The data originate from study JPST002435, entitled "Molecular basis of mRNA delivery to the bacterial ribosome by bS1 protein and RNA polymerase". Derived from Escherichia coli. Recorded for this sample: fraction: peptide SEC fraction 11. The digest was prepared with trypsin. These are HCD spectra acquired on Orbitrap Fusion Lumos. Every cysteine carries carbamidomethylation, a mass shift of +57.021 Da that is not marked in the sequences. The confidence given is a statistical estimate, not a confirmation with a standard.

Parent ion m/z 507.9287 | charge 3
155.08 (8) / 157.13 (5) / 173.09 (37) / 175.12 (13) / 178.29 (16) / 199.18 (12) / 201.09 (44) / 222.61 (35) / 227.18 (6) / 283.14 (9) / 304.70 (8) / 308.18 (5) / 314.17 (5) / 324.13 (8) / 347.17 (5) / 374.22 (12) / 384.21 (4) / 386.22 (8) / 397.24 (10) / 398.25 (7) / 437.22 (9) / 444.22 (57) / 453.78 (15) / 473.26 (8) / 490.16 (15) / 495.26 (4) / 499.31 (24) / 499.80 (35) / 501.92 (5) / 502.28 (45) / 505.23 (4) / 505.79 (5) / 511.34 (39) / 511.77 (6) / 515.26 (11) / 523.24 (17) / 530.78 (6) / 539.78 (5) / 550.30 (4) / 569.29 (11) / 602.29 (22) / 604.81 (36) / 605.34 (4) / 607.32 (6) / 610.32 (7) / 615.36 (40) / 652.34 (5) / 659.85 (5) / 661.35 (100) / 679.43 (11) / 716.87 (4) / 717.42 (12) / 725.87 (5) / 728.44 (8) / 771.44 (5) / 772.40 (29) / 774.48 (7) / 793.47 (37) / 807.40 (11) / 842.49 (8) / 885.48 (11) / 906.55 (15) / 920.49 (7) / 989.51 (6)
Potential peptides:
  AEIADHLGLSAPGDR [confident, 99%]
Mods: none
Formula: C64H104N20O23
Precursor error: +3.9 ppm
Intensity explained: 51%
From protein: Bifunctional aldehyde-alcohol dehydrogenase AdhE (adhE, P0A9Q8)
Residues: 776-790
Precursor neutral mass: 1520.764 Da
Termini: one end was not made by the enzyme
Annotation: internal-PG 155.08, a(2) 173.09, y(1) 175.12, b(2) 201.09, y(4)++ 222.61, b(3) 314.17, internal-ADH 324.13, y(3) 347.17, internal-IADH 437.22, y(4) 444.22, b(10)-H2O++ 495.26, parent-H2O+++ 501.92, y(10)++ 511.77, y(5) 515.26, b(11)-H2O++ 530.78, b(11)++ 539.78, y(11)++ 569.29, y(6) 602.29, y(12)++ 604.81, y(13)-H2O++ 652.34, y(13)++ 661.35, y(14)-H2O++ 716.87, y(14)++ 725.87, y(8) 772.40, b(8) 807.40, y(9) 885.48, b(9) 920.49, b(10)-H2O 989.51